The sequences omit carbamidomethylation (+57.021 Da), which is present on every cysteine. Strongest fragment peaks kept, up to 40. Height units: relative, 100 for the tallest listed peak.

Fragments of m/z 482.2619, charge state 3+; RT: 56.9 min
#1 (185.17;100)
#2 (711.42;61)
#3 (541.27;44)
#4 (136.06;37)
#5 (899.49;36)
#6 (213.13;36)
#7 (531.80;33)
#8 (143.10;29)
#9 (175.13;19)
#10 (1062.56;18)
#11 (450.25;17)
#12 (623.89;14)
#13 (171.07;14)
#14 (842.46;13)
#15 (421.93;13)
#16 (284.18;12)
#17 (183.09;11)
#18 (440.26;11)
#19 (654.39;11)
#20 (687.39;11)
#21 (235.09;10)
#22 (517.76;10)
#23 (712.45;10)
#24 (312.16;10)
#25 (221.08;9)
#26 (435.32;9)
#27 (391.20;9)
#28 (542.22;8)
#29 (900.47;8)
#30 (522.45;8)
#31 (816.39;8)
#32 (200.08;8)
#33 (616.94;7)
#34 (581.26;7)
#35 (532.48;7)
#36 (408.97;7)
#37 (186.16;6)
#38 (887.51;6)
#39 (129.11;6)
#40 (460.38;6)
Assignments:
175.13 → y1+ +R
312.16 → y2+ +H
440.26 → y3+ +Q
541.27 → y4+ +T
654.39 → y5+ +I
711.42 → y6+ +G
842.46 → y7+ +M
421.93 → y7++
899.49 → y8+ +G
450.25 → y8++
1062.56 → y9+ +Y
531.80 → y9++
581.26 → y10++ +V
616.94 → y11++ +A
213.13 → b2+ +VI
284.18 → b3+ +A
185.17 → a2+
136.06 → Imm-Y
542.22 → y4+ isotope
712.45 → y6+ isotope
900.47 → y8+ isotope
Sequence: VIAVYGMGITQHR (0.99)
Chemical formula: C64H105N19O17S
Precursor mass error: -1.2 ppm
Measured neutral mass: 1443.764 Da

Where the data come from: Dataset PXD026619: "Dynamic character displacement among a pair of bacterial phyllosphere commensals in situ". Organisms in this study: Rhizobium sp. Leaf68 and Sphingomonas sp. Leaf257. The peptides result from digestion with trypsin. Fragment spectra were generated by HCD and measured on Orbitrap Fusion. Expect fragment mass errors of up to 0.5 m/z.